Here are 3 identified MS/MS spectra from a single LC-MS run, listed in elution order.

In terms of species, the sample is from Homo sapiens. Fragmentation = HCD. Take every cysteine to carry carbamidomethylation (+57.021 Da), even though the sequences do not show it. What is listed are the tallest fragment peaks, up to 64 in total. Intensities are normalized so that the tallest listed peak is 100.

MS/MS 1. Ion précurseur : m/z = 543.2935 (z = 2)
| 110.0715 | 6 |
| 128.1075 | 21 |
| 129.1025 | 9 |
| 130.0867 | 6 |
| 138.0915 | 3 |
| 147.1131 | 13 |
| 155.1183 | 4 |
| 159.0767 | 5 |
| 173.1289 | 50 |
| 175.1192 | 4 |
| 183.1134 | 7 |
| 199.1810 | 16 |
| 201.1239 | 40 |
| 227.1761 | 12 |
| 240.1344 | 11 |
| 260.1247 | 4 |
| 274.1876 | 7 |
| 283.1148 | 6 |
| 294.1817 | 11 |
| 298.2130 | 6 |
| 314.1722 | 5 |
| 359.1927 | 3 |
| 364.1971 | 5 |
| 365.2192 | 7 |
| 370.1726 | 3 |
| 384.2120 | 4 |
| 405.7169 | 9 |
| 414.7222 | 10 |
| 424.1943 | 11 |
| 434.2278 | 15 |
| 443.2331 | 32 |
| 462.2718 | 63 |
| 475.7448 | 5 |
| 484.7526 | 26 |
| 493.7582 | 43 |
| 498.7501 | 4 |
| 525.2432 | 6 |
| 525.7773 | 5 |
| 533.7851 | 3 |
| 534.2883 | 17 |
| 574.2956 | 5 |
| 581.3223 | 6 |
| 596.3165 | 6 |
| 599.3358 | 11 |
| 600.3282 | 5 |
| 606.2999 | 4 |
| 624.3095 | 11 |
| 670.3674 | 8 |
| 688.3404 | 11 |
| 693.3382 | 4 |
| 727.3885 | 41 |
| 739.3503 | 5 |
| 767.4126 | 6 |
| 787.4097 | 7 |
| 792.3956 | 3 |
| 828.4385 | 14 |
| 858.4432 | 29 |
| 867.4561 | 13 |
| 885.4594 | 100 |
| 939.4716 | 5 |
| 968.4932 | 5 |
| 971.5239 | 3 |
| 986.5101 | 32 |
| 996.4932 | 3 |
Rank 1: VTGTGAHPAFK
Match confidence: almost certain
Observed mass: 1084.572 Da; Order not fixed by the main ion series: none
Peak assignments: 110.0715 Imm-H | 129.1025 y1-H2O | 130.0867 y1-NH3 | 147.1131 y1 | 159.0767 internal-TG | 173.1289 a2 | 183.1134 b2-H2O | 201.1239 b2 | 240.1344 b3-H2O | 260.1247 internal-TGT | 294.1817 y2 | 359.1927 b4 | 364.1971 y7^2+ | 365.2192 y3 | 405.7169 y8-H2O^2+ | 414.7222 y8^2+ | 434.2278 y9-H2O^2+ | 443.2331 y9^2+ | 462.2718 y4 | 484.7526 y10-H2O^2+ | 493.7582 y10^2+ | 534.2883 precursor-H2O^2+ | 596.3165 a7 | 599.3358 y5 | 606.2999 b7-H2O | 624.3095 b7 | 670.3674 y6 | 727.3885 y7 | 792.3956 b9 | 828.4385 y8 | 867.4561 y9-H2O | 885.4594 y9 | 939.4716 b10 | 968.4932 y10-H2O | 986.5101 y10

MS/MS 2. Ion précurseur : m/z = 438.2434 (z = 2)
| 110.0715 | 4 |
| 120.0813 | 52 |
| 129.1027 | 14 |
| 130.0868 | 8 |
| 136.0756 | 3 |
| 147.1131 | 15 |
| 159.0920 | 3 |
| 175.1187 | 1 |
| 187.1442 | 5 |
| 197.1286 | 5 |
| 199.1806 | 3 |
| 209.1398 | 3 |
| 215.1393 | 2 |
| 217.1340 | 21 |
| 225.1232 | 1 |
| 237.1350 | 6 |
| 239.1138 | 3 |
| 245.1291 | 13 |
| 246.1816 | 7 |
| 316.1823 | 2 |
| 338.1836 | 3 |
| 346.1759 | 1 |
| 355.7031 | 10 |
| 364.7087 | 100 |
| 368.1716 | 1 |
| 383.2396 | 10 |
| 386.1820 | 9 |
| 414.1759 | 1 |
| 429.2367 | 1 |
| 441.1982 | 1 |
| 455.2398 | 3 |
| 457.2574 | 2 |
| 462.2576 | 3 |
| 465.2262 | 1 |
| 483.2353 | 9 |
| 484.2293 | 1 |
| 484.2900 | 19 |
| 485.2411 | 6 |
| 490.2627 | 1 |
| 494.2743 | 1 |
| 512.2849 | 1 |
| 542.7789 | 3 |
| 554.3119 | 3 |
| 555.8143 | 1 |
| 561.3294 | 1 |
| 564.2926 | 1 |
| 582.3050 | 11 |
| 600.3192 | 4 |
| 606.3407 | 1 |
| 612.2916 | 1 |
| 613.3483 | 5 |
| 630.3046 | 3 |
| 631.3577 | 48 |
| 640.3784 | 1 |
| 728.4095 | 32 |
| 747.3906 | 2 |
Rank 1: FPFTHVK
Match confidence: almost certain
Observed mass: 874.472 Da; Order not fixed by the main ion series: none
Peak assignments: 110.0715 Imm-H | 120.0813 Imm-F | 129.1027 y1-H2O | 130.0868 y1-NH3 | 147.1131 y1 | 209.1398 internal-HV-CO | 217.1340 a2 | 237.1350 internal-HV | 239.1138 internal-TH | 245.1291 b2 | 246.1816 y2 | 316.1823 y5^2+ | 338.1836 internal-THV | 346.1759 internal-PFT | 355.7031 y6-H2O^2+ | 364.7087 y6^2+ | 368.1716 internal-FTH-H2O | 383.2396 y3 | 386.1820 internal-FTH | 429.2367 precursor-H2O^2+ | 483.2353 internal-PFTH | 484.2900 y4 | 582.3050 internal-PFTHV | 612.2916 b5-H2O | 613.3483 y5-H2O | 630.3046 b5 | 631.3577 y5 | 728.4095 y6

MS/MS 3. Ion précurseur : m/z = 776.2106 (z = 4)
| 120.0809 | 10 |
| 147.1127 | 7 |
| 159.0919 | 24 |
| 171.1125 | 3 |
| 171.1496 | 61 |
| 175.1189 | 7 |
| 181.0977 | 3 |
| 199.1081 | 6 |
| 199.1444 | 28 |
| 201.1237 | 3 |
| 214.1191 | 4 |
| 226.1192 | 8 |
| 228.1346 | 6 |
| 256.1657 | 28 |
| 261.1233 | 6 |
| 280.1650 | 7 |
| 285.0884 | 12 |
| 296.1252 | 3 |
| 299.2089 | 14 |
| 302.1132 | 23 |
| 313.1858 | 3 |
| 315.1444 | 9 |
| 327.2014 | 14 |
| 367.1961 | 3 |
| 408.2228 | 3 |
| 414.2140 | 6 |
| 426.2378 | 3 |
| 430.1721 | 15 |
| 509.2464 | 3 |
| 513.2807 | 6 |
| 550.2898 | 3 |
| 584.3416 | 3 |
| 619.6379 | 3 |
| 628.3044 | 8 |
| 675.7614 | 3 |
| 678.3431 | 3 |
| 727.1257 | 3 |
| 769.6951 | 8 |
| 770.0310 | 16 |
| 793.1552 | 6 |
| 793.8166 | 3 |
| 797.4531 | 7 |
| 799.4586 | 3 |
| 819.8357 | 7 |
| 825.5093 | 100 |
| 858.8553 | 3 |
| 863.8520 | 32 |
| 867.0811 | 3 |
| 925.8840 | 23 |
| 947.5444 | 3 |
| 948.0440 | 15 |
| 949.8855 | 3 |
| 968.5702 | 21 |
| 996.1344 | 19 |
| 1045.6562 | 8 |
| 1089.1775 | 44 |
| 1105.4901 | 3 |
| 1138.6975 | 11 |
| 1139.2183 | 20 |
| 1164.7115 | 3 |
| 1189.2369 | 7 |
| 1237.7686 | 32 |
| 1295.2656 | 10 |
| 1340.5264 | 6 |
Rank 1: VVGAWDPTVSVEEVRPQITALVRKLILL
Match confidence: highly likely
Observed mass: 3100.813 Da; Order not fixed by the main ion series: V14-L28
Peak assignments: 159.0919 Imm-W | 171.1125 internal-PT-CO | 171.1496 a2 | 181.0977 internal-PT-H2O | 199.1081 internal-PT | 199.1444 b2 | 201.1237 internal-TV | 226.1192 internal-PQ | 228.1346 internal-VGA | 256.1657 b3 | 299.2089 a4 | 302.1132 internal-WD | 315.1444 internal-GAW | 327.2014 b4 | 414.2140 internal-VGAW | 430.1721 internal-GAWD | 513.2807 b5 | 628.3044 b6 | 793.1552 y21^3+ | 825.5093 y22^3+ | 863.8520 y23^3+ | 867.0811 y15^2+ | 925.8840 y24^3+ | 968.5702 y26^3+ | 996.1344 y17^2+ | 1045.6562 y18^2+ | 1089.1775 y19^2+ | 1138.6975 y20^2+ | 1189.2369 y21^2+ | 1237.7686 y22^2+ | 1295.2656 y23^2+